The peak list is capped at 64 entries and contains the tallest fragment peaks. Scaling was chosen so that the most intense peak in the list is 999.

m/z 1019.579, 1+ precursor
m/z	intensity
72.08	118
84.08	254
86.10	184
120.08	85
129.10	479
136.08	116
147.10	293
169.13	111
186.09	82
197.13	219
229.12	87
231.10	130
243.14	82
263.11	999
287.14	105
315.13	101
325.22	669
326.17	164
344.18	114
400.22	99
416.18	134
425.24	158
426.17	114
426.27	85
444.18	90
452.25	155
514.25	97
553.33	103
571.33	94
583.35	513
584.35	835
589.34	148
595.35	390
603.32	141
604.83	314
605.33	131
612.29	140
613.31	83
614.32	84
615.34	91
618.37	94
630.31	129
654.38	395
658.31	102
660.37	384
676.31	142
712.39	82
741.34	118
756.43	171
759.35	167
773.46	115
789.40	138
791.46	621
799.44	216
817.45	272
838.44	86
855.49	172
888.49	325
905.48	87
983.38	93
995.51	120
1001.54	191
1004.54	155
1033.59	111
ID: VEPVKTYAL [confident]
PTMs: none | Formula: C48H78N10O14 | Monoisotopic mass: 1018.5699 Da | Explained intensity: 35% | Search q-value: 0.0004 | Source protein: N-acetylgalactosamine kinase (GALK2, Q01415) | Protein positions: 71-79 | Species: Homo sapiens
Assigned peaks:
72.08	118	imm(V)
84.08	254	imm(K-NH3)
86.10	184	imm(L/I)
120.08	85	n/a
129.10	479	n/a
136.08	116	imm(Y)
147.10	293	n/a
169.13	111	n/a
186.09	82	n/a
197.13	219	n/a
229.12	87	b2
231.10	130	n/a
243.14	82	n/a
263.11	999	n/a
287.14	105	n/a
315.13	101	n/a
325.22	669	internal-PVK
326.17	164	b3
344.18	114	n/a
400.22	99	n/a
416.18	134	n/a
425.24	158	b4
426.17	114	n/a
426.27	85	internal-PVKT
444.18	90	n/a
452.25	155	n/a
514.25	97	n/a
553.33	103	b5
571.33	94	n/a
583.35	513	n/a
584.35	835	n/a
589.34	148	internal-PVKTY
595.35	390	y5
603.32	141	n/a
604.83	314	n/a
605.33	131	n/a
612.29	140	n/a
613.31	83	n/a
614.32	84	n/a
615.34	91	n/a
618.37	94	n/a
630.31	129	n/a
654.38	395	b6
658.31	102	n/a
660.37	384	internal-PVKTYA
676.31	142	n/a
712.39	82	n/a
741.34	118	n/a
756.43	171	n/a
759.35	167	n/a
773.46	115	y7-H2O
789.40	138	n/a
791.46	621	y7
799.44	216	b7-H2O
817.45	272	b7
838.44	86	n/a
855.49	172	n/a
888.49	325	n/a
905.48	87	n/a
983.38	93	n/a
995.51	120	n/a
1001.54	191	n/a
1004.54	155	n/a
1033.59	111	n/a

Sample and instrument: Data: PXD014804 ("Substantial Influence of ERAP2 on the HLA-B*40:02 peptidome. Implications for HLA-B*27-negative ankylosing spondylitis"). Organism of origin: Homo sapiens. Conditions of this sample: strain: HMy2.C1R transfected with HLA-B*40:02; material: B lymphoblastoid cells; extract: HLA class I-bound peptides (W6/32 immunoaffinity, acid elution). Measurement was carried out with no protease digestion. Precursors were fragmented using HCD; instrument: Q Exactive.